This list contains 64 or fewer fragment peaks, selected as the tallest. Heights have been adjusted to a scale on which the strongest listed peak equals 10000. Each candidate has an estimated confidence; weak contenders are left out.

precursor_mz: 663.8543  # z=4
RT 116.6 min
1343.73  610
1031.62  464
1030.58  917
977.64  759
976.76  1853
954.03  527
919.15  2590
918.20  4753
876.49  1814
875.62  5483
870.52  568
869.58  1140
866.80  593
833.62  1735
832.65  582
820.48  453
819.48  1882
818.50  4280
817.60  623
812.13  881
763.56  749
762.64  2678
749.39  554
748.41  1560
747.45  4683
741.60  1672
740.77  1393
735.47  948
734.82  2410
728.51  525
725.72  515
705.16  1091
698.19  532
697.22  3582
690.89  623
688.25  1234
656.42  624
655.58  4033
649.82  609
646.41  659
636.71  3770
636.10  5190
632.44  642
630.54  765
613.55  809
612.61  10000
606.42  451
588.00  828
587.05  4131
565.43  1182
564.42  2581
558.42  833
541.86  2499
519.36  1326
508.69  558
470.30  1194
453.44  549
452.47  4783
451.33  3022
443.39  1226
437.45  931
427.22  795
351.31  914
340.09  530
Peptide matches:
* [+304.2071]-VDIDAPDVDVHGPDW[+15.9949]HLK[+304.2071] - good, 85%
* something unlisted - speculative, 15%
PTMs: a TMTpro tag on the N-terminus, oxidation on W15 and a TMTpro tag on K18
Calculated monoisotopic mass: 2651.3841 Da
Matched intensity: 73%
Cleavages seen: 15 of 17
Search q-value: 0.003
Source protein: Neuroblast differentiation-associated protein AHNAK (AHNAK, Q09666)
Precursor neutral mass: 2651.388 Da
Fragment assignments:
1343.73  610 = b10
1031.62  464 = b7 13C
1030.58  917 = b7
977.64  759 = n/a
976.76  1853 = b15++
954.03  527 = n/a
919.15  2590 = n/a
918.20  4753 = y13++
876.49  1814 = n/a
875.62  5483 = b14++
870.52  568 = n/a
869.58  1140 = y12++
866.80  593 = n/a
833.62  1735 = n/a
832.65  582 = n/a
820.48  453 = n/a
819.48  1882 = b5 13C
818.50  4280 = b5
817.60  623 = n/a
812.13  881 = y11++
763.56  749 = n/a
762.64  2678 = y10++
749.39  554 = n/a
748.41  1560 = b4 13C
747.45  4683 = b4
741.60  1672 = n/a
740.77  1393 = b11++
735.47  948 = n/a
734.82  2410 = b17+++
728.51  525 = n/a
725.72  515 = n/a
705.16  1091 = y9++
698.19  532 = n/a
697.22  3582 = b16+++
690.89  623 = n/a
688.25  1234 = n/a
656.42  624 = n/a
655.58  4033 = y8++
649.82  609 = n/a
646.41  659 = n/a
636.71  3770 = n/a
636.10  5190 = y14+++
632.44  642 = b3
630.54  765 = n/a
613.55  809 = n/a
612.61  10000 = y13+++
606.42  451 = n/a
588.00  828 = n/a
587.05  4131 = y7++
565.43  1182 = y2 13C
564.42  2581 = y2
558.42  833 = y6++
541.86  2499 = y11+++
519.36  1326 = b2
508.69  558 = n/a
470.30  1194 = y9+++
453.44  549 = n/a
452.47  4783 = y4++
451.33  3022 = y1
443.39  1226 = n/a
437.45  931 = n/a
427.22  795 = n/a
351.31  914 = y3++
340.09  530 = n/a

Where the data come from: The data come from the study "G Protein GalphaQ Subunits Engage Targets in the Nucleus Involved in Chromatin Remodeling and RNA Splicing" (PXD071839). In terms of species, the sample is from Homo sapiens. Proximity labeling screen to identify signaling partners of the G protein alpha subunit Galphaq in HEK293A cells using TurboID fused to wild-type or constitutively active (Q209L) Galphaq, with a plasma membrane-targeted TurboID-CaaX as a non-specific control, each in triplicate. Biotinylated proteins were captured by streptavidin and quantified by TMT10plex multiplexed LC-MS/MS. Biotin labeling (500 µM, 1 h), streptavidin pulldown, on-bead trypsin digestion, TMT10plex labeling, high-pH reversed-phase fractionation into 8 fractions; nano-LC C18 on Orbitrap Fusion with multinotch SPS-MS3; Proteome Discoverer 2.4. Sample conditions: strain: HEK293A; material: cells; extract: streptavidin pulldown of biotinylated proteins; multiplexed conditions: Galphaq(Q209L)-TurboID, Galphaq(wild type)-TurboID, TurboID-CaaX control. Digestion protease: trypsin. Spectra were recorded on Orbitrap Fusion using CID fragmentation. Fragment m/z values are accurate only to about 0.5.